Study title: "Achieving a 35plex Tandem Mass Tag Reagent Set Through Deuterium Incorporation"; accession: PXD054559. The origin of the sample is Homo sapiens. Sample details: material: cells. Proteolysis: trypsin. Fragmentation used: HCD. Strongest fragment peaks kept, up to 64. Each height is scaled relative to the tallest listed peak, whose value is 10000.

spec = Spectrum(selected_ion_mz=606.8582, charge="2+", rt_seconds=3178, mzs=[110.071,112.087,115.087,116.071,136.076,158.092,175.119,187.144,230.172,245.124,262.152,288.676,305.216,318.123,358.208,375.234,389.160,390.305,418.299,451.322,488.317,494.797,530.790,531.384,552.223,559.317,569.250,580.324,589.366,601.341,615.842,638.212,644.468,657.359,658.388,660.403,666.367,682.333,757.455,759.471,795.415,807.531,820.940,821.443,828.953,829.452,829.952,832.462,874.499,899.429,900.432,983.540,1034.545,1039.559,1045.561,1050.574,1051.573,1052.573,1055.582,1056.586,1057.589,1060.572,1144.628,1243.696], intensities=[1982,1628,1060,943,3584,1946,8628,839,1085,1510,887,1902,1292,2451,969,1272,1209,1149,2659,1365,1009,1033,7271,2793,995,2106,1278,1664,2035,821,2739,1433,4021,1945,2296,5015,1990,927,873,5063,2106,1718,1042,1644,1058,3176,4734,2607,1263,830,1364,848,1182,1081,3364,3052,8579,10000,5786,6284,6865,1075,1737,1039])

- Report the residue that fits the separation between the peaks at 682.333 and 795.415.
  The gap equals 113.082 and corresponds to leucine or isoleucine (L/I), which has a residue mass of 113.084.

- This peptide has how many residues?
  The peptide is 7 residues long.

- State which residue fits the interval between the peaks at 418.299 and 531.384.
  The residue matching the gap of 113.085 is leucine or isoleucine (L/I), residue mass 113.084.

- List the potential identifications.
  * (+304.21)-ILLYAC(+57.02)R: 0.99

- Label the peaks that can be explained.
  - 112.087: imm(R-NH3)
- 136.076: imm(Y)
- 158.092: y1-NH3
- 175.119: y1
- 305.216: cleaved tag
- 318.123: y2-NH3
- 389.160: y3-NH3
- 390.305: a1
- 418.299: b1
- 531.384: b2
- 552.223: y4-NH3
- 569.250: y4
- 644.468: b3
- 682.333: y5
- 795.415: y6
- 807.531: b4

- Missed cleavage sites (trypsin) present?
  No.